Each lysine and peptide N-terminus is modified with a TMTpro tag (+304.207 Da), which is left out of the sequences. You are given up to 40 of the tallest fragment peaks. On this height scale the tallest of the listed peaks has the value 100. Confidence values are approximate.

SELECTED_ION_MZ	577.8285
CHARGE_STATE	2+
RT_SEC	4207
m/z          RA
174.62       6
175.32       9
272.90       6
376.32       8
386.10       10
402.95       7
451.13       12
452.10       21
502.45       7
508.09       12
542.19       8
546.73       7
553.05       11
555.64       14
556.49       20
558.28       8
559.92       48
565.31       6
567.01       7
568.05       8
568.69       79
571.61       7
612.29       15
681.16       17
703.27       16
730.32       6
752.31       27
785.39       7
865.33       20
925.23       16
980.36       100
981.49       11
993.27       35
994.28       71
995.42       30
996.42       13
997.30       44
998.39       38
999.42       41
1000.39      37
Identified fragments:
  402.95 y3 +LDR
  703.27 y6 +TQA
  452.10 b1 +F
  553.05 b2 +T
  681.16 b3 +Q
  752.31 b4 +A
  865.33 b5 +L
  980.36 b6 +D
  272.90 y2-NH3
  386.10 y3-NH3
  568.69 precursor-H2O(2+)
  981.49 b6 M+1
Possible identities:
1. FTQALDR: secure, 98%
Formula: C45[13C]7H84N12[15N]2O15; Theoretical neutral mass: 1153.6416 Da; Precursor mass error: +0.7 ppm; Cleavages seen: 6 of 6; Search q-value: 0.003; Protein's organism: Homo sapiens; Neutral mass: 1153.642 Da

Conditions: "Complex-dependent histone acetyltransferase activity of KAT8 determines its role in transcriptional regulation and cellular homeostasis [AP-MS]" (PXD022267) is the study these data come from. Sample organism: Homo sapiens. Sample conditions: strain: THP-1; material: cells, anti-FLAG immunoprecipitate; treatment: anti-FLAG pull-down; mixed bait: parental, FLAG-KANSL2, FLAG-KANSL3, FLAG-KAT8. The enzyme used for digestion was trypsin. Measured on Orbitrap Fusion Lumos (CID). Low-resolution MS/MS; allow 0.5 m/z on fragment masses.